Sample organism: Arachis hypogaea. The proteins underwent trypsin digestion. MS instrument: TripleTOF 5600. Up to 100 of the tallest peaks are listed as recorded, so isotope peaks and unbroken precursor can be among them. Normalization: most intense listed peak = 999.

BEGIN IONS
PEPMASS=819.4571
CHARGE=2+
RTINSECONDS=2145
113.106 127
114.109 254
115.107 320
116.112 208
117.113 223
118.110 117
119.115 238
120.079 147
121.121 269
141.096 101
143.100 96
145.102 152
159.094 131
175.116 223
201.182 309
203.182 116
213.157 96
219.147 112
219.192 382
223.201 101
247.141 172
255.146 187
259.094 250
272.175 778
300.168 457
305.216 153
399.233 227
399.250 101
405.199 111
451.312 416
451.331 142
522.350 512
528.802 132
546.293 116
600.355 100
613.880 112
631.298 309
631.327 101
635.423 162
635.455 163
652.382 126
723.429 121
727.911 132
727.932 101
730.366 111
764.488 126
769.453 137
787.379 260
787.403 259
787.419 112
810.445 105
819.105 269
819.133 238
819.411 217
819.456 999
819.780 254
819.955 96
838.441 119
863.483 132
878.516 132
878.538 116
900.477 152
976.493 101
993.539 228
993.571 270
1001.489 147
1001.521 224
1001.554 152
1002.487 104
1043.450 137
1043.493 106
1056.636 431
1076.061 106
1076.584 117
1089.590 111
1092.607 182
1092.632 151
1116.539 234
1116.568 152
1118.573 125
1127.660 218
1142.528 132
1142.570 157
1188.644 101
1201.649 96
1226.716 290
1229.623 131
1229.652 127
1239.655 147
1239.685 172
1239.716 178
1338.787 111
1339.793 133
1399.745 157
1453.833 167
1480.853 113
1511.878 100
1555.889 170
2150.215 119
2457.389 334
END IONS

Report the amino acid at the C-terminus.
Lysine, i.e. K.

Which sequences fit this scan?
WIVFVDNEIAK[iTRAQ8plex]
Est. probability: 0.99

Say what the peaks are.
mz,ion
113.106,reporter
114.109,reporter
115.107,reporter
116.112,reporter
117.113,reporter
118.110,reporter
119.115,reporter
121.121,reporter
159.094,imm. W
272.175,a2+
300.168,b2+
399.233,b3+
451.312,y1+
522.350,y2+
546.293,b4+
635.423,y3+
764.488,y4+
810.445,parent-H2O++
819.456,parent++
819.955,parent++ isotope
878.516,y5+
993.539,y6+
1092.632,y7+
1116.568,b9+
1239.685,y8+

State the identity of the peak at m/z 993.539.
m/z: 993.539 | Ion: y6+ | Description: the last 6 residues (DNEIAK), charge 1+

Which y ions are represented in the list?
y1, y2, y3, y4, y5, y6, y7 and y8.

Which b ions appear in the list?
b2, b3, b4 and b9.

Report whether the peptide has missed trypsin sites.
No missed sites.